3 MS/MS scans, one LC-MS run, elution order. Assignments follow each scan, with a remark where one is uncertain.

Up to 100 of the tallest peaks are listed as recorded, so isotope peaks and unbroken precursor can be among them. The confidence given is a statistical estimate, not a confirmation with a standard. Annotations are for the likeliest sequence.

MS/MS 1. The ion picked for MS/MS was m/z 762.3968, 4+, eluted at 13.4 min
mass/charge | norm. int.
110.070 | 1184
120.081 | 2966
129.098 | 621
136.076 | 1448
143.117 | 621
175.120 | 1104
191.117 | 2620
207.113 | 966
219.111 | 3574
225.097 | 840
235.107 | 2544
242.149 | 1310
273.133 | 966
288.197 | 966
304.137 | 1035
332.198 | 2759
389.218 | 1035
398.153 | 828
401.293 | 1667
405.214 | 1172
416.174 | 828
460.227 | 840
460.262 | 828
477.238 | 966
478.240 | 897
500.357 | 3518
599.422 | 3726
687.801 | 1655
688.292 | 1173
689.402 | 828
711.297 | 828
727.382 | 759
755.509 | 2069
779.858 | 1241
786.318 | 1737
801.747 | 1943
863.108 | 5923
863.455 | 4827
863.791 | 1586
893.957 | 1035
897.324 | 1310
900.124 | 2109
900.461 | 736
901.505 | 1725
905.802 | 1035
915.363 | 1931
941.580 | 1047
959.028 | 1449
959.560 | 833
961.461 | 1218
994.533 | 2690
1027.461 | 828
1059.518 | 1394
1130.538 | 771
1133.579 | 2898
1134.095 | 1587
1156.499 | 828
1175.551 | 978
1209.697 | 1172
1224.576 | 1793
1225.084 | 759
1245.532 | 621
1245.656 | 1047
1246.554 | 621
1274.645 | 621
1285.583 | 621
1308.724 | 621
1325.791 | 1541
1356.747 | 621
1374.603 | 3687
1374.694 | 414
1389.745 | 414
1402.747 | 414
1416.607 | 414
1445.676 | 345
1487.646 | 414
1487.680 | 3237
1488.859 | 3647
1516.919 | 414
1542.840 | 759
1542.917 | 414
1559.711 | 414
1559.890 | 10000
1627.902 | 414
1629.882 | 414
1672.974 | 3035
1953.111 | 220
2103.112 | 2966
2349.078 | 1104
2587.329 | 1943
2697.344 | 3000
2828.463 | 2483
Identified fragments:
- 175.120: y1 +R
- 401.293: y3 +LL
- 500.357: y4 +V
- 599.422: y5 +V
- 755.509: y7 +GV
- 941.580: y9 +GE
- 1325.791: y12 +VRE
- 1488.859: y13 +Y
- 1559.890: y14 +A
- 1672.974: y15 +I
- 901.505: y16^2+ +E
- 959.028: y17^2+ +D
- 994.533: y18^2+ +A
- 2103.112: y19 +D
- 1133.579: y20^2+ +Y
- 801.747: y21^3+ +H
- 1245.656: y22^2+ +S
- 2587.329: y23 +P
- 863.108: y23^3+
- 905.802: y24^3+ +Q
- 2828.463: y25 +L
- 219.111: b2 +AF
- 332.198: b3 +L
- 460.262: b4 +Q
- 1130.538: b10
- 1245.532: b11 +D
- 1374.603: b12 +E
- 687.801: b12^2+
- 1487.680: b13 +I
- 779.858: b14^2+ +A
- 2349.078: b21
- 1224.576: b22^2+ +V
- 1209.697: y11-NH3
- 1542.840: y14-NH3
- 2697.344: y24-H2O
- 191.117: a2
- 207.113: int(AY-CO)
- 225.097: int(SH)
- 235.107: int(AY)
- 242.149: int(LQ)
- 389.218: int(FLQ)
- 477.238: int(EIAY)
- 110.070: Imm-H
- 120.081: Imm-F
- 136.076: Imm-Y
- 1225.084: b22^2+ isotope
Putative peptide: AFLQPSHYDADEIAYVREGEGVVVLLR - 99%

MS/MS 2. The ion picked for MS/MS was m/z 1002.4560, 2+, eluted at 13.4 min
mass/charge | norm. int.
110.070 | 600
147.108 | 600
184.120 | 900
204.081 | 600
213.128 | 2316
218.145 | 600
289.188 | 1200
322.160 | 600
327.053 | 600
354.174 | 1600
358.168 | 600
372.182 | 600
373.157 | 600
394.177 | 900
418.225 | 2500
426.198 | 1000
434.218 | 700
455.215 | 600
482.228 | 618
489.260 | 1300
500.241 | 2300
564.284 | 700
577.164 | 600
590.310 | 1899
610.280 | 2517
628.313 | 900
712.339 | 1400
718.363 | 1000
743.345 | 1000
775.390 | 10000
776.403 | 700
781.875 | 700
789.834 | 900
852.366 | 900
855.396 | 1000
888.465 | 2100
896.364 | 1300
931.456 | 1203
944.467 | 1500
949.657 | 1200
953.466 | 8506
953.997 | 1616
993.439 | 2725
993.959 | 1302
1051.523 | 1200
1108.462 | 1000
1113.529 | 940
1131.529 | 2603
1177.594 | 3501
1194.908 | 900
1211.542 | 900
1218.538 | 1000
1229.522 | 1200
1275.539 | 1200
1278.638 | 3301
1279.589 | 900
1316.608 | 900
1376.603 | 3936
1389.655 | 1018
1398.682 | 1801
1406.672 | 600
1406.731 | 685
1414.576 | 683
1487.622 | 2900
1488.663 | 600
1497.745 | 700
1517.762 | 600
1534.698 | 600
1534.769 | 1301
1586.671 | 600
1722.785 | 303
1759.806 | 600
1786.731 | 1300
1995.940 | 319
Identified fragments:
- 218.145: y2 +AK
- 289.188: y3 +A
- 418.225: y4 +E
- 489.260: y5 +A
- 590.310: y6 +T
- 718.363: y7 +Q
- 775.390: y8 +G
- 888.465: y9 +I
- 1051.523: y10 +Y
- 1218.538: y11 +S[Phospho]
- 1275.539: y12 +G
- 1376.603: y13 +T
- 852.366: y16^2+ +AQQ
- 372.182: b5
- 500.241: b6 +Q
- 628.313: b7 +Q
- 1229.522: b12
- 1414.576: b14 +GQ
- 1586.671: b16 +TA
- 1786.731: b18 +EA
- 1177.594: y12-H3PO4
- 1278.638: y13-H3PO4
- 1406.672: y14-H3PO4
- 1487.622: y14-NH3
- 1534.769: y15-H3PO4
- 354.174: b5-H2O
- 482.228: b6-H2O
- 610.280: b7-H2O
- 712.339: b8-NH3
- 855.396: b10-H3PO4
- 1131.529: b12-H3PO4
- 1316.608: b14-H3PO4
- 1488.663: b16-H3PO4
- 1759.806: b19-H3PO4
- 953.466: precursor-H3PO4^2+
- 993.439: precursor-H2O^2+
- 993.959: precursor-NH3^2+
- 358.168: int(QQT)
Putative peptide: AAGTAQQTGS[Phospho]YIGQTAEAAK - 99%

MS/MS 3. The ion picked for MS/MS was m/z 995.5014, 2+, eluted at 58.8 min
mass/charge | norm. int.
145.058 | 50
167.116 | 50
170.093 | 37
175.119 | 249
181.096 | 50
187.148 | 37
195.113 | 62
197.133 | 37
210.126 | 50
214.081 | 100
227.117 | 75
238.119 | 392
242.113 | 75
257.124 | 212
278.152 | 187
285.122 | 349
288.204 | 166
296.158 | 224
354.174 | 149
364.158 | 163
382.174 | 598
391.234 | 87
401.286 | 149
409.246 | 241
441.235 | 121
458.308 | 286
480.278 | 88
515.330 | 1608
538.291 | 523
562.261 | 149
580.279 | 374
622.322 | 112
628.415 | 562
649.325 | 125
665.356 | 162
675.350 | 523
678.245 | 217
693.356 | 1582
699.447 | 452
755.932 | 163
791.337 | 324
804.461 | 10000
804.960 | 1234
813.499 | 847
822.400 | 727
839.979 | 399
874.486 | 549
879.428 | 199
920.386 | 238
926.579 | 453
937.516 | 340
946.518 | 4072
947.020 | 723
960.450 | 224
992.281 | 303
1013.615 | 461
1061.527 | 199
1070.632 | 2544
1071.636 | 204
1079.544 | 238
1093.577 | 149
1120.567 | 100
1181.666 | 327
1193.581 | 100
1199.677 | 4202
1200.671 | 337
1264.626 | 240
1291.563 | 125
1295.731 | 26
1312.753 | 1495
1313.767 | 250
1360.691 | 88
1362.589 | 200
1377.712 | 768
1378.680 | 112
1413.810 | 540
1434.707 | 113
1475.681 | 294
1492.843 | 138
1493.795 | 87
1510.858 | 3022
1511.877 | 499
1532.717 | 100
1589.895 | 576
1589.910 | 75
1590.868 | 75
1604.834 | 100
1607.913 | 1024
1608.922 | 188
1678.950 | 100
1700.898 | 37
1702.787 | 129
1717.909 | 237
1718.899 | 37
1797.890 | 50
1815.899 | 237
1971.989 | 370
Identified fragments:
- 175.119: y1 +R
- 288.204: y2 +L
- 401.286: y3 +L
- 458.308: y4 +G
- 515.330: y5 +G
- 628.415: y6 +I
- 699.447: y7 +A
- 813.499: y8 +N
- 926.579: y9 +L
- 1013.615: y10 +S
- 1070.632: y11 +G
- 1199.677: y12 +E
- 1312.753: y13 +I
- 1413.810: y14 +T
- 1510.858: y15 +P
- 755.932: y15^2+
- 1607.913: y16 +P
- 804.461: y16^2+
- 1678.950: y17 +A
- 839.979: y17^2+
- 145.058: b2 +SG
- 678.245: b7
- 791.337: b8 +I
- 920.386: b9 +E
- 1291.563: b13
- 1362.589: b14 +A
- 1475.681: b15 +I
- 1532.717: b16 +G
- 1702.787: b18 +GL
- 1815.899: b19 +L
- 1181.666: y12-H2O
- 1295.731: y13-NH3
- 1492.843: y15-H2O
- 1589.895: y16-H2O
- 1590.868: y16-NH3
- 874.486: y18-H3PO4^2+
- 214.081: b3-H3PO4
- 285.122: b4-H3PO4
- 382.174: b5-H3PO4
- 580.279: b7-H3PO4
- 693.356: b8-H3PO4
- 822.400: b9-H3PO4
- 879.428: b10-H3PO4
- 1079.544: b12-H3PO4
- 1193.581: b13-H3PO4
- 1264.626: b14-H3PO4
- 1377.712: b15-H3PO4
- 1434.707: b16-H3PO4
- 1604.834: b18-H3PO4
- 1717.909: b19-H3PO4
- 1797.890: b19-H2O
- 946.518: precursor-H3PO4^2+
- 195.113: int(PP)
- 278.152: int(PPT-H2O)
- 296.158: int(PPT)
- 409.246: int(PPTI)
- 441.235: int(PTIE)
- 538.291: int(PPTIE)
- 804.960: y16^2+ isotope
- 947.020: precursor-H3PO4^2+ isotope
- 1071.636: y11 isotope
- 1200.671: y12 isotope
- 1313.767: y13 isotope
- 1608.922: y16 isotope
- 1718.899: b19-H3PO4 isotope
Putative peptide: SGS[Phospho]APPTIEGSLNAIGGLLR - 80%; or S[Phospho]GSAPPTIEGSLNAIGGLLR - 20%
The site of the modification is ambiguous.

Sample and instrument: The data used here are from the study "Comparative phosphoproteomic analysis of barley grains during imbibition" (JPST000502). The sample: organism: Hordeum vulgare; strain: Golden Promise; material: embryo; extract: phosphopeptide enrichment (HAMMOC, titania). The sample was digested using trypsin. Measurements were performed with TripleTOF 5600 as the instrument.